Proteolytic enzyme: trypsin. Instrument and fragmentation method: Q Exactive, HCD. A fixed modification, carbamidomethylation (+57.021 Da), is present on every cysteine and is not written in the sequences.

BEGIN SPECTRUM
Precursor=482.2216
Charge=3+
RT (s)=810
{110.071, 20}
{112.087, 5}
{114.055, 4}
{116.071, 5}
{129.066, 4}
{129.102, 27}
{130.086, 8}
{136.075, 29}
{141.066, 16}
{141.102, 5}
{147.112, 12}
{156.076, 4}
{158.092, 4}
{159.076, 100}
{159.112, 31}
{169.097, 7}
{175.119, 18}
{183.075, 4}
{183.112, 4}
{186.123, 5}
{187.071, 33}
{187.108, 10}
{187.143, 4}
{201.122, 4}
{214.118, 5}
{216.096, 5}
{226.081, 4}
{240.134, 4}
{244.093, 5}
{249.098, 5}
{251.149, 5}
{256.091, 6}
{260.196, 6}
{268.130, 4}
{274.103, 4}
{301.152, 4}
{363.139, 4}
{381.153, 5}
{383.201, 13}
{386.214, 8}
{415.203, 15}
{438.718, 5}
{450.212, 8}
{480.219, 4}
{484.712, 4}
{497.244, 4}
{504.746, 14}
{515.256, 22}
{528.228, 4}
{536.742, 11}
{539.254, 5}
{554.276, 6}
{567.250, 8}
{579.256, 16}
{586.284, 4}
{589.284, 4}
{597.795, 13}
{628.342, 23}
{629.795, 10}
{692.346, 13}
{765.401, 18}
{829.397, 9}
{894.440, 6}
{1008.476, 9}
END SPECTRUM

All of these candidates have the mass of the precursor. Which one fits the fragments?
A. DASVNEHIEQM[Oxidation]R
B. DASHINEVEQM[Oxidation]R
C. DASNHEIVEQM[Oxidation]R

A = DASVNEHIEQM[Oxidation]R. How many b and y ions match? 11 for A, 7 for B and 7 for C.

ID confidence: near certain
What each peak is: y1 175.119, y3 450.212, y4 579.256, y5 692.346, y6 829.397, y6++ 415.203, y8++ 536.742, y9++ 586.284, y10++ 629.795, b2 187.071, b3 274.103, y1-NH3 158.092, y3-CH4SO 386.214, y4-CH4SO 515.256, y5-CH4SO 628.342, y6-CH4SO 765.401, y6-CH4SO++ 383.201, y7-CH4SO 894.440, y8-CH4SO++ 504.746, y8-NH3++ 528.228, y9-CH4SO++ 554.276, y10-CH4SO++ 597.795, b3-H2O 256.091, a2 159.076, int(SV-CO) 159.112, int(SV-H2O) 169.097, int(VN-CO) 186.123, int(SV) 187.108, int(VN) 214.118, int(NE-CO) 216.096, int(NE-H2O) 226.081, int(NE) 244.093, int(HI) 251.149, int(SVN) 301.152, int(NEH-H2O) 363.139, int(NEH) 381.153, int(VNEH) 480.219, H immonium 110.071, R-NH3 immonium 112.087